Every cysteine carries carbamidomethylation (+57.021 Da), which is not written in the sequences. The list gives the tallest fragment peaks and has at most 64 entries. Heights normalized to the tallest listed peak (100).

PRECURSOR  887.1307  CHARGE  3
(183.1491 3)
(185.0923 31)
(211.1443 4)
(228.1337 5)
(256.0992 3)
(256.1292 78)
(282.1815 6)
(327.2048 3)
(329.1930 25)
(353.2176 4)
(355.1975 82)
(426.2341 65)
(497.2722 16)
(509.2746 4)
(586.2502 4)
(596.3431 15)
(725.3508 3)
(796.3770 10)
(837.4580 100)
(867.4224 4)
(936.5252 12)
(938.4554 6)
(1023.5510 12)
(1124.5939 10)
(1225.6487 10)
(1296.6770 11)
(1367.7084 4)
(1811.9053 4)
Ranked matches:
1. (+42.01)-AAAVAAPLAAGGEEAAATTSVPGSPGLPGR 90%
Molecular formula: C114H187N33O40
Calculated monoisotopic mass: 2658.3613 Da
Precursor mass error: +3.4 ppm
Share of listed intensity explained: 94%
Cleavages seen: 14 of 29
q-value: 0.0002
Protein: Leucine-rich repeat and calponin homology domain-containing protein 4 (LRCH4, O75427)
Protein positions: 2-31
Protein's organism: Homo sapiens
Precursor neutral mass: 2658.370 Da
Stretches of unproven order: A1-A2, P7-A15, P22-S24, P25-L27, P28-R30
What each peak is:
| m/z | ion |
|---|---|
| 837.46 | y9 |
| 355.20 | b4 |
| 256.13 | b3 |
| 426.23 | b5 |
| 185.09 | b2 |
| 329.19 | y3 |
| 497.27 | b6 |
| 596.34 | y6 |
| 1023.55 | y11 |
| 936.53 | y10 |
| 1296.68 | y14 |
| 1225.65 | y13 |
| 1124.59 | y12 |
| 282.18 | int APL |
| 228.13 | a3 |
| 211.14 | int PL |
| 1367.71 | y15 |
| 353.22 | int AAPL |
| 509.27 | int PGSPGL |
| 183.15 | int PL-CO |
| 327.20 | a4 |

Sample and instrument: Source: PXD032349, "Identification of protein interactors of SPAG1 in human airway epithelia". The sample under study is from Homo sapiens. Enzyme: trypsin. Run on Q Exactive HF, fragmented with HCD.